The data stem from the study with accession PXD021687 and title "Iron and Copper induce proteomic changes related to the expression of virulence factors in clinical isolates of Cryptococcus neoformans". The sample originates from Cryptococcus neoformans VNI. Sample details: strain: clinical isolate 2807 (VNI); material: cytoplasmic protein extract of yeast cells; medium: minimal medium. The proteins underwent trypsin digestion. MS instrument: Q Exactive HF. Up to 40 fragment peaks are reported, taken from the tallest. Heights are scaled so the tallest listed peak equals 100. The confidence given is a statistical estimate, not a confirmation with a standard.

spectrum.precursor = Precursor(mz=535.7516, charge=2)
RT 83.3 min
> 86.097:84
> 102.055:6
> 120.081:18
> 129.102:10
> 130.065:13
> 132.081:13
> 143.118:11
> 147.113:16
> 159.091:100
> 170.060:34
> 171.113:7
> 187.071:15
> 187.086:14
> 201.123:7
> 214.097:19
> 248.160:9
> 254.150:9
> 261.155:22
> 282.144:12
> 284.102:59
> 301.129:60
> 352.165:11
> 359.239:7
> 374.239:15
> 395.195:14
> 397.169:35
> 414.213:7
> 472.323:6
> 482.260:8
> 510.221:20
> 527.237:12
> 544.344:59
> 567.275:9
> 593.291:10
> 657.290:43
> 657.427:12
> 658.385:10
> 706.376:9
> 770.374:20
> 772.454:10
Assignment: WNIFDM(ox)TK
Probability correct: 99%
Lower-ranked matches: none in contention
Formula: C49H71N11O14S
Theoretical neutral mass: 1069.4903 Da
Mass error: -1.5 ppm
Matched intensity: 57%
Bonds covered: 6 of 7
Order not shown by the fragments: W1-N2
Labelled peaks: 86.097: immonium L/I, 120.081: immonium F, 129.102: y1-H2O, 147.113: y1, 159.091: immonium W, 248.160: y2, 284.102: b2-NH3, 301.129: b2, 395.195: y3, 414.213: b3, 510.221: y4, 527.237: p-NH3 2+, 593.291: y5-CH4SO, 657.290: y5, 706.376: y6-CH4SO, 770.374: y6
Likely also present: EGLDIGLINK, 2+, precursor 536.31. Ions: 187.071: b2, 261.155: y2, 374.239: y3, 544.344: y5, 657.427: y6, 772.454: y7